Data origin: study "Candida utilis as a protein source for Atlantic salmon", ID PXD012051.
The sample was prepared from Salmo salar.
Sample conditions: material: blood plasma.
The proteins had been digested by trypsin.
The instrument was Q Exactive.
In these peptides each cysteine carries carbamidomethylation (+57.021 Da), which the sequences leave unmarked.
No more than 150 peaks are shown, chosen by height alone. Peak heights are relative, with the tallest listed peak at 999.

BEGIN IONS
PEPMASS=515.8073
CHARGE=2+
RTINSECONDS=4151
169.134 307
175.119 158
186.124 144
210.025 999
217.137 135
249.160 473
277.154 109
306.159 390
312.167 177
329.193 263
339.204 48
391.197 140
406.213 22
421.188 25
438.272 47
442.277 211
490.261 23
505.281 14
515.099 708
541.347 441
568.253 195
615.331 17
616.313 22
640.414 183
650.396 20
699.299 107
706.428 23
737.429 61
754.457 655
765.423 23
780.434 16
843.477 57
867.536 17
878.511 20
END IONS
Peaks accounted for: y1 175.12, y3 329.19, y4 442.28, y5 541.35, y6 640.41, y7 754.46, y8 867.54, b2 277.15, b3 391.20, b4 490.26, y3-NH3 312.17, y7-NH3 737.43, a2 249.16
Proposed peptide: YINVVIPGR
Match confidence: confident, 99%
Mods: none; Calculated mass: 1029.5971 Da; Bond coverage: 7 of 8; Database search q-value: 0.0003; Neutral mass: 1029.600 Da